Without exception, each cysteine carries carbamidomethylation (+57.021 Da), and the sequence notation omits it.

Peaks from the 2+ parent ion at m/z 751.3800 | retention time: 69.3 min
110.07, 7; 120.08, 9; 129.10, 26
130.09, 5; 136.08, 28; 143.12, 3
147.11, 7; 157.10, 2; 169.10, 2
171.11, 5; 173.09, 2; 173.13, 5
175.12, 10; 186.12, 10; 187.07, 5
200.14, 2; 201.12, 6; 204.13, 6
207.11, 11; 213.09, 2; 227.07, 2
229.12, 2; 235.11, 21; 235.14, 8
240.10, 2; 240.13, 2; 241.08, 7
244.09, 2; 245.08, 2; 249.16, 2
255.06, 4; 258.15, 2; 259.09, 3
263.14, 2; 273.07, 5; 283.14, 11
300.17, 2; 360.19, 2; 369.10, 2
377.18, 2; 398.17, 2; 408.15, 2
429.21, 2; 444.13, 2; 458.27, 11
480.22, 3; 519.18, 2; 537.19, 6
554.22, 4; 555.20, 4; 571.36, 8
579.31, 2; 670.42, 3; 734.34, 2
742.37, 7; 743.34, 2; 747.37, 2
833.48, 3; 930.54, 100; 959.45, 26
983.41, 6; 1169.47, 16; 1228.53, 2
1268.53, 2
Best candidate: (ac)-DDNGKPYVLPSVR
Match confidence: 0.90
Modifications: acetylation on the N-terminus
Formula: C66H104N18O22
Monoisotopic mass: 1500.7573 Da
Mass error: -7.9 ppm
Share of listed intensity explained: 48%
Cleavages seen: 8 of 12
Measured neutral mass: 1500.745 Da
Order not shown by the fragments: D1-D2, N3-G4, P10-V12
Matched peaks: 175.12 [y(1) +R], 458.27 [y(4) +PSV], 571.36 [y(5) +L], 670.42 [y(6) +V], 833.48 [y(7) +Y], 930.54 [y(8) +P], 273.07 [b(2) +(ac)-DD], 444.13 [b(4) +NG], 255.06 [b(2)-H2O], 369.10 [b(3)-H2O], 554.22 [b(5)-H2O], 555.20 [b(5)-NH3], 245.08 [a(2)], 742.37 [precursor-H2O 2+], 186.12 [int. GK], 235.14 [int. YV-CO], 263.14 [int. YV], 300.17 [int. NGK], 360.19 [int. PYV], 136.08 [immonium Y]

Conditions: The sample analysed here came from Homo sapiens. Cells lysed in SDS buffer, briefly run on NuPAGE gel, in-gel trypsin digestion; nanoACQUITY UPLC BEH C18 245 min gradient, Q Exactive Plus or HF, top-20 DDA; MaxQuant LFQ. The sample: material: cultured cells; medium: RPMI 1640 with 10% fetal calf serum. Cleavage enzyme: trypsin. Fragmentation: HCD.